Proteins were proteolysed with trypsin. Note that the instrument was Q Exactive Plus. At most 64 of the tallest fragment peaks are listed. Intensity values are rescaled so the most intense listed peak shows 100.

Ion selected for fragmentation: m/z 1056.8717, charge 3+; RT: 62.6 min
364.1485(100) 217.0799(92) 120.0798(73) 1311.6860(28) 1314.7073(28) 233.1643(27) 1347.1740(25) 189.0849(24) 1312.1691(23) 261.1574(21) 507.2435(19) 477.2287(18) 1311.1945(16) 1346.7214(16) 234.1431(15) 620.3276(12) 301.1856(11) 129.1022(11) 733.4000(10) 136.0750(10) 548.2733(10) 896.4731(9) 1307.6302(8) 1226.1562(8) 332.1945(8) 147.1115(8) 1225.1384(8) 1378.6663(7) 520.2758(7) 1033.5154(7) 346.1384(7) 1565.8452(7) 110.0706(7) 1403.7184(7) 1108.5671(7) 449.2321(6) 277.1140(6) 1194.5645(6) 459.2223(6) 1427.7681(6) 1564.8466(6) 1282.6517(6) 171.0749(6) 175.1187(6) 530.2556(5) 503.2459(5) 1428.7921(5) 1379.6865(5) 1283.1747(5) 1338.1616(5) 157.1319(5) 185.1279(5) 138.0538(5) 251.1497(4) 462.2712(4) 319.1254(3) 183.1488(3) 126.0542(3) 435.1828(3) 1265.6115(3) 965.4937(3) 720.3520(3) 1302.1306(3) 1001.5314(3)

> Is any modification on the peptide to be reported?
No, none to report.

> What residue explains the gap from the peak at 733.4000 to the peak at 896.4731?
The gap amounts to 163.0731; the matching residue is tyrosine (Y) at residue mass 163.0633.

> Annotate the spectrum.
y1 +K 147.1115
y2 +S 234.1431
y5 +GTD 507.2435
y6 +L 620.3276
y7 +L 733.4000
y8 +Y 896.4731
y9 +H 1033.5154
y12 +PAI 1314.7073
y13 +L 1427.7681
y14 +H 1564.8466
y17++ +DLH 965.4937
y22++ 1225.1384
y23++ +D 1282.6517
y24++ +G 1311.1945
b2 +SE 217.0799
b3 +F 364.1485
b4 +L 477.2287
b5 +A 548.2733
y1-H2O 129.1022
y25-NH3++ 1338.1616
b3-H2O 346.1384
b4-H2O 459.2223
b5-H2O 530.2556
a2 189.0849
a5 520.2758
int(LA-CO) 157.1319
int(LA) 185.1279
int(FL-CO) 233.1643
int(LH) 251.1497
int(FL) 261.1574
int(EF) 277.1140
int(FLA) 332.1945
imm. H 110.0706
imm. F 120.0798
imm. Y 136.0750
y24++ isotope 1311.6860
y14 isotope 1565.8452

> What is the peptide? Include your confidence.
#1 SEFLAGDSFTLADLHHLPAIHYLLGTDSK | 99%

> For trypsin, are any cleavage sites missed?
No.

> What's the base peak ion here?
The peak at m/z 364.1485 is b3: the first 3 residues (SEF), charge 1+.